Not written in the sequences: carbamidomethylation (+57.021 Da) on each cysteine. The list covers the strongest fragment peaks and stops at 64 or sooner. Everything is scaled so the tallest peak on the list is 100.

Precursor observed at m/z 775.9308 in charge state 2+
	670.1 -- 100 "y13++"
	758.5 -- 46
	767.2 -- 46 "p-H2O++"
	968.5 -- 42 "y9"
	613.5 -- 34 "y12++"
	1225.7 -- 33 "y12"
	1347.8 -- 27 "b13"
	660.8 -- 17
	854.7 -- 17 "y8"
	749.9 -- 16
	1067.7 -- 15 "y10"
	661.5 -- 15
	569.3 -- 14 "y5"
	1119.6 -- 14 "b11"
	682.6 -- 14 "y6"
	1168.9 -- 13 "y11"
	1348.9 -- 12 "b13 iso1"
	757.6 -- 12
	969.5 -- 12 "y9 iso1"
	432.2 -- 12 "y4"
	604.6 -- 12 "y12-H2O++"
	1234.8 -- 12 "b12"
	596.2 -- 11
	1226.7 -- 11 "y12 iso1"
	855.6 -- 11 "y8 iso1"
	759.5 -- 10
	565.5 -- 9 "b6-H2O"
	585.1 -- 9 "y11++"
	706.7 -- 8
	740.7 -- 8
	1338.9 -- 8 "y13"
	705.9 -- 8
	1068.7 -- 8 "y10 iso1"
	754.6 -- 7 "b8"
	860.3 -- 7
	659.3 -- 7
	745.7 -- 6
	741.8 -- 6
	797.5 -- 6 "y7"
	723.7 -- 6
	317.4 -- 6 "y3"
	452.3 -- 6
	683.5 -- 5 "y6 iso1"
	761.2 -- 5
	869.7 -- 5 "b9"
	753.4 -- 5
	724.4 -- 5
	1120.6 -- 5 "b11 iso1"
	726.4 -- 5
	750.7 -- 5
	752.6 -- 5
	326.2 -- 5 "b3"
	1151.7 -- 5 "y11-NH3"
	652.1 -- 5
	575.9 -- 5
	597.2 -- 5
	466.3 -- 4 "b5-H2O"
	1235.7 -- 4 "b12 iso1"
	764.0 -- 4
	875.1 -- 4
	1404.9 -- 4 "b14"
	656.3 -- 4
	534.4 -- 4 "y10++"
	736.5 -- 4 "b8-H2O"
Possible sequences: {"VIIGTVNGDLHDIGK": "high"}
Error: +0.4 ppm
Matched intensity: 69%
Bonds covered: 13 of 14
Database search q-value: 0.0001
Order not fixed by the main ion series: V1-I2

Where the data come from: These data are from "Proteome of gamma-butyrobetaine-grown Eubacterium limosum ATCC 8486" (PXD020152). Organism(s): Eubacterium limosum. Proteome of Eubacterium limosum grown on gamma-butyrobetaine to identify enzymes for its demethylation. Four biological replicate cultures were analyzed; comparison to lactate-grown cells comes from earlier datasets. The sample: strain: ATCC 8486; genome: CP019962.1; material: cells; treatment: gamma-butyrobetaine as growth substrate; dose: 50 mM; medium: defined anaerobic low salt medium. Protease for the digest: trypsin. MS used: Orbitrap Fusion. Fragment tolerance: 0.5 m/z.